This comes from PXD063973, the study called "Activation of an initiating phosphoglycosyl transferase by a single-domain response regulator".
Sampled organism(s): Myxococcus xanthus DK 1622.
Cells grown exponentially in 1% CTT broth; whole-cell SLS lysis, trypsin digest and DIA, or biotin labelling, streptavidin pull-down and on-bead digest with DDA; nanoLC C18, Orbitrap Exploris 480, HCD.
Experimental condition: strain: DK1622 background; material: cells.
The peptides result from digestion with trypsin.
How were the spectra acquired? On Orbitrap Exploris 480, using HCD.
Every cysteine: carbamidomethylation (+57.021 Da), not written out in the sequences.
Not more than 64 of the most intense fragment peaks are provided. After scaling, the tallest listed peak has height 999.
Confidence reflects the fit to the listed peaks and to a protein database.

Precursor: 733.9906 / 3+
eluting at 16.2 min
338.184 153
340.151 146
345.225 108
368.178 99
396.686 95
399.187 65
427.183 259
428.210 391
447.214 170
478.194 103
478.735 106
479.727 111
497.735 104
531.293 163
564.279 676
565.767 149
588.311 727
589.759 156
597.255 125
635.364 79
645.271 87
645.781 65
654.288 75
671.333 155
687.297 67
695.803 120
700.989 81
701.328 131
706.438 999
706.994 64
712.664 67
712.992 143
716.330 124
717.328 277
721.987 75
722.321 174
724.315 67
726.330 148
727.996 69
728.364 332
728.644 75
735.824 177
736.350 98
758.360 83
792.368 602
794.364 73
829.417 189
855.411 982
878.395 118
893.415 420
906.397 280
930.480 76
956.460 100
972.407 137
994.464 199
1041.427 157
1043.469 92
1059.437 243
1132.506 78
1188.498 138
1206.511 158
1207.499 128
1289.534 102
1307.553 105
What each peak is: y3 = 345.23 | y7++ = 368.18 | y8++ = 396.69 | y9++ = 447.21 | b8-NH3++ = 478.19 | y10++ = 497.74 | y5 = 531.29 | y6 = 588.31 | b11-H2O++ = 645.27 | b11++ = 654.29 | b12-H2O++ = 695.80 | precursor-CH4SO+++ = 712.66 | y7-H2O = 717.33 | b13-H2O++ = 724.32 | precursor-H2O+++ = 728.00 | y8 = 792.37 | y9-CH4SO = 829.42 | y9 = 893.42 | b8 = 972.41 | y10 = 994.46 | b9-H2O = 1041.43 | b9 = 1059.44 | b10-H2O = 1188.50 | b10 = 1206.51 | b11-H2O = 1289.53 | b11 = 1307.55
Putative IDs:
* LYQEHGEDSFTTGM[Oxidation]GGEAVR, probability 0.90
PTMs: oxidation on M14
Molecular formula: C92H138N26O35S
Monoisotopic mass: 2198.9539 Da
Error: -1.8 ppm
Explained intensity: 39%
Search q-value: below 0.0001
Organism: Myxococcus xanthus
Neutral mass: 2198.950 Da
Residues whose order the peaks leave open: L1-D8, G16-E17, A18-R20